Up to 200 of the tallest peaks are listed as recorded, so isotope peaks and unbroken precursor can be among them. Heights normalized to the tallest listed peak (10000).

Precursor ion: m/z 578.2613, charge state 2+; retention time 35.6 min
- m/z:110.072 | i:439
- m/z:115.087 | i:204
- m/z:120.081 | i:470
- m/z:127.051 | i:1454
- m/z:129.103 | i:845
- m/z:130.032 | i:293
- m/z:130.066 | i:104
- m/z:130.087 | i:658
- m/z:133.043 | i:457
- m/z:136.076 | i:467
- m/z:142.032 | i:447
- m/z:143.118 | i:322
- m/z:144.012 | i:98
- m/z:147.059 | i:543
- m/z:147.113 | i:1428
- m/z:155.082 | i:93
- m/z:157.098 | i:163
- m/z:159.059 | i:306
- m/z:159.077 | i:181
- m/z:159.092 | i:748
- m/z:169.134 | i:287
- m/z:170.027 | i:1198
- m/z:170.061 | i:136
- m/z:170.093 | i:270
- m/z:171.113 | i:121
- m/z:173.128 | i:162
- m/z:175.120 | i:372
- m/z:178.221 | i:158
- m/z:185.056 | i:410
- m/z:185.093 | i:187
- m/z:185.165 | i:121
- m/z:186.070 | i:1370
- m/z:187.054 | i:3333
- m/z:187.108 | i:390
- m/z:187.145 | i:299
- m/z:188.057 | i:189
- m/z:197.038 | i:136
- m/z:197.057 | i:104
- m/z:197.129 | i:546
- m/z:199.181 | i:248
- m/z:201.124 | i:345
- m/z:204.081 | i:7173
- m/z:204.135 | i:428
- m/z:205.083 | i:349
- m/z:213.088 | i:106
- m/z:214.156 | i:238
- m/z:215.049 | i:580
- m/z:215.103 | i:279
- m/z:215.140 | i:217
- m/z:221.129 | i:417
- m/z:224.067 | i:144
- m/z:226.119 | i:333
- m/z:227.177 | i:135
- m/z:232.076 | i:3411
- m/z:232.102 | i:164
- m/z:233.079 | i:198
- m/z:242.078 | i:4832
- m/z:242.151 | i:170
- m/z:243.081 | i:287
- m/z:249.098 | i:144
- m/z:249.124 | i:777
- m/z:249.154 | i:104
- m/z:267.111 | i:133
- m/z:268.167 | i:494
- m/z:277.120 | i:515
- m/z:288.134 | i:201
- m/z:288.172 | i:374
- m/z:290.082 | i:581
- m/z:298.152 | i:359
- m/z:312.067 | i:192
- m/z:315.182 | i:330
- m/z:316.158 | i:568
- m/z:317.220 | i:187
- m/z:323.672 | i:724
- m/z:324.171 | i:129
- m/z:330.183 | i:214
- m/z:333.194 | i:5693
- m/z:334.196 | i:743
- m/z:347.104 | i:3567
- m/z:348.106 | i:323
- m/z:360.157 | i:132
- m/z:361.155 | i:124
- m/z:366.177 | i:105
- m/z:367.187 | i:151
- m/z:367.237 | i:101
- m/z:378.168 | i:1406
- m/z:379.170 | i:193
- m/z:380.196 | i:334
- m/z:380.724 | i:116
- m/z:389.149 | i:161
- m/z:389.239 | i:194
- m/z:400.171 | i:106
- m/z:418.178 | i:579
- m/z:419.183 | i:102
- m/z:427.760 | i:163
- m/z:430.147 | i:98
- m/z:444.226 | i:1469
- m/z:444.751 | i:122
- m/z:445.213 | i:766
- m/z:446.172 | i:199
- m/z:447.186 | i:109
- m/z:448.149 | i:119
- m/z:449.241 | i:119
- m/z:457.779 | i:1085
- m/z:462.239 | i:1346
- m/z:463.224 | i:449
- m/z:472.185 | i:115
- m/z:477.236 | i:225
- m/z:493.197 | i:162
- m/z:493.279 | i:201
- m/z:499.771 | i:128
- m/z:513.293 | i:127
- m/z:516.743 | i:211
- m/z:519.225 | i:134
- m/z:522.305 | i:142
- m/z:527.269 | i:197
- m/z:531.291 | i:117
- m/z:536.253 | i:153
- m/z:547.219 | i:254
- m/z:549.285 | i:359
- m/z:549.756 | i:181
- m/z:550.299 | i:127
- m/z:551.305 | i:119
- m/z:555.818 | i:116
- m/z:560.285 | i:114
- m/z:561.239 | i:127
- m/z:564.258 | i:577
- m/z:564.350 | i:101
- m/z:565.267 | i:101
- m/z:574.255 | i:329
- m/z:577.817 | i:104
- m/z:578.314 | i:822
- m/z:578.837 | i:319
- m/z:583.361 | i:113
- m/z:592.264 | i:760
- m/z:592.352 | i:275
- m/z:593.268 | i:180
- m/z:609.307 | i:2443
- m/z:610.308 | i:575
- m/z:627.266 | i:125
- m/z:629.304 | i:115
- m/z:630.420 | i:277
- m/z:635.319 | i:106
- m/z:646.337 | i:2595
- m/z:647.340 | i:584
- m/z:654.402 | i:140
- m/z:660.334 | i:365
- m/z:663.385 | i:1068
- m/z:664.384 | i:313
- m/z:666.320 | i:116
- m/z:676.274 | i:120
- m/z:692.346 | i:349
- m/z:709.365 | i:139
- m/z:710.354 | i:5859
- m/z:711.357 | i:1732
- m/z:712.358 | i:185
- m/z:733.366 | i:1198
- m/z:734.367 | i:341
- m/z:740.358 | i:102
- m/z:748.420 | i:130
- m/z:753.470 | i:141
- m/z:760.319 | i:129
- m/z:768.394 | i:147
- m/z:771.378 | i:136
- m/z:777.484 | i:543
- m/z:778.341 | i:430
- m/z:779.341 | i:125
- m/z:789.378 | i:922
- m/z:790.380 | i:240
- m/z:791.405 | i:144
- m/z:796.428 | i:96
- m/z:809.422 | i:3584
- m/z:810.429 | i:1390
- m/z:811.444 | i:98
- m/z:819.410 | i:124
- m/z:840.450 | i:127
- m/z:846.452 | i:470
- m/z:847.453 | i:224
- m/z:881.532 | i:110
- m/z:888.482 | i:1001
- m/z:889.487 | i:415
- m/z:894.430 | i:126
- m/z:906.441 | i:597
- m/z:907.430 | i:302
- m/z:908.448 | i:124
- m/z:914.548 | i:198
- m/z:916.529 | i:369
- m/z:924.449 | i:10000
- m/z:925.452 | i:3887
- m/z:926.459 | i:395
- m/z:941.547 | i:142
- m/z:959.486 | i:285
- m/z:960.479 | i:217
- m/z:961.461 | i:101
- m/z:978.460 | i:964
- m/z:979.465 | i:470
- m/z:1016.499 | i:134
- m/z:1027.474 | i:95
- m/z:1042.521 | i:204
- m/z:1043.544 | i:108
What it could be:
- GC(pam)DVTFEWK (0.90)
PTMs: propionamide on C2 | Elemental formula: C52H74N12O16S | Calculated mass: 1154.5066 Da | Bond coverage: 8 of 8 | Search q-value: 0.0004 | Taxon: Homo sapiens | Precursor neutral mass: 1154.508 Da
Annotated peaks:
| m/z | ion |
|---|---|
| 147.113 | y1 |
| 333.194 | y2 |
| 462.239 | y3 |
| 609.307 | y4 |
| 710.354 | y5 |
| 809.422 | y6 |
| 924.449 | y7 |
| 549.756 | y8++ |
| 232.076 | b2 |
| 347.104 | b3 |
| 446.172 | b4 |
| 547.219 | b5 |
| 129.103 | y1-H2O |
| 130.087 | y1-NH3 |
| 315.182 | y2-H2O |
| 444.226 | y3-H2O |
| 445.213 | y3-NH3 |
| 692.346 | y5-H2O |
| 791.405 | y6-H2O |
| 906.441 | y7-H2O |
| 907.430 | y7-NH3 |
| 676.274 | b6-H2O |
| 204.081 | a2 |
| 418.178 | a4 |
| 519.225 | a5 |
| 173.128 | internal VT-CO |
| 187.108 | internal DV-CO |
| 201.124 | internal VT |
| 215.103 | internal DV |
| 221.129 | internal TF-CO |
| 249.124 | internal TF |
| 277.120 | internal FE |
| 290.082 | internal C(pam)D |
| 360.157 | internal TFE-H2O |
| 378.168 | internal TFE |
| 389.149 | internal C(pam)DV |
| 463.224 | internal DVTF |
| 477.236 | internal VTFE |
| 120.081 | imm F |
| 159.092 | imm W |
| 205.083 | a2 isotope |
| 233.079 | b2 isotope |
| 334.196 | y2 isotope |
| 348.106 | b3 isotope |
| 379.170 | internal TFE isotope |
| 419.183 | a4 isotope |
| 610.308 | y4 isotope |
| 711.357 | y5 isotope |
| 712.358 | y5 2nd isotope |
| 810.429 | y6 isotope |
| 925.452 | y7 isotope |
| 926.459 | y7 2nd isotope |

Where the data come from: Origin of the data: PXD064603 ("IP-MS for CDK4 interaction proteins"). The origin of the sample is Homo sapiens. Conditions of this sample: strain: HEK-293T; material: cells; genotype: Flag-CDK4 overexpression; treatment: anti-Flag immunoprecipitation; time: 48 h after transfection; extract: Flag M2-agarose pull-down, SDS-PAGE. The sample was digested using trypsin. Acquisition details: instrument Orbitrap Fusion Lumos, fragmentation HCD.